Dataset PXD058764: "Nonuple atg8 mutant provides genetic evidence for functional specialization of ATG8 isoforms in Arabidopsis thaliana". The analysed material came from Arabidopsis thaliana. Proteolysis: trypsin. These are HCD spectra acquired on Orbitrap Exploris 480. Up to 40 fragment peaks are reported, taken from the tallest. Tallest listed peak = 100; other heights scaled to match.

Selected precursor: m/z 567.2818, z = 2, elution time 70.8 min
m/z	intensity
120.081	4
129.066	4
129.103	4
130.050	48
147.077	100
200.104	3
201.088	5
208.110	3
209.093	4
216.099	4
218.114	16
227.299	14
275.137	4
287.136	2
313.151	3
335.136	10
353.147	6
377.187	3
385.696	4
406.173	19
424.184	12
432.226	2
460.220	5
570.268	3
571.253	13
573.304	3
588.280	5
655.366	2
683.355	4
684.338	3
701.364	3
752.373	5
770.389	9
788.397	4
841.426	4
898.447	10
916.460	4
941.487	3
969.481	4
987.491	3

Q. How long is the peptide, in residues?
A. It has 12 residues.

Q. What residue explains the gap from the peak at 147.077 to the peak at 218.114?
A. Difference 71.037, in line with alanine (A) (residue mass 71.037).

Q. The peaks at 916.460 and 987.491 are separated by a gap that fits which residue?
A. The residue matching the gap of 71.031 is alanine (A), residue mass 71.037.

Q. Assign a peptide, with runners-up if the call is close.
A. {"QPGSAFLSAGAQ": "99%"}

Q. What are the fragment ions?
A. 120.081 = Imm-F; 129.066 = y1-H2O; 130.050 = y1-NH3; 147.077 = y1; 200.104 = y2-H2O; 201.088 = y2-NH3; 208.110 = b2-H2O; 209.093 = b2-NH3; 216.099 = GSA internal; 218.114 = y2; 275.137 = y3; 287.136 = SAGA internal; 313.151 = PGSA internal; 353.147 = b4-NH3; 424.184 = b5-NH3; 460.220 = PGSAF internal; 570.268 = b6-H2O; 571.253 = b6-NH3; 573.304 = PGSAFL internal; 588.280 = b6; 683.355 = b7-H2O; 684.338 = b7-NH3; 701.364 = b7; 770.389 = b8-H2O; 788.397 = b8; 841.426 = b9-H2O; 898.447 = b10-H2O; 916.460 = b10; 969.481 = b11-H2O; 987.491 = b11

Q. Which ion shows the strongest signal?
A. That peak, m/z 147.077, is y1: the last residue (Q), charge 1+.

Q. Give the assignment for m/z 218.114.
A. m/z 218.114 represents y2, namely the last 2 residues (AQ), charge 1+.

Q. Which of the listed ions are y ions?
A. y1, y2 and y3.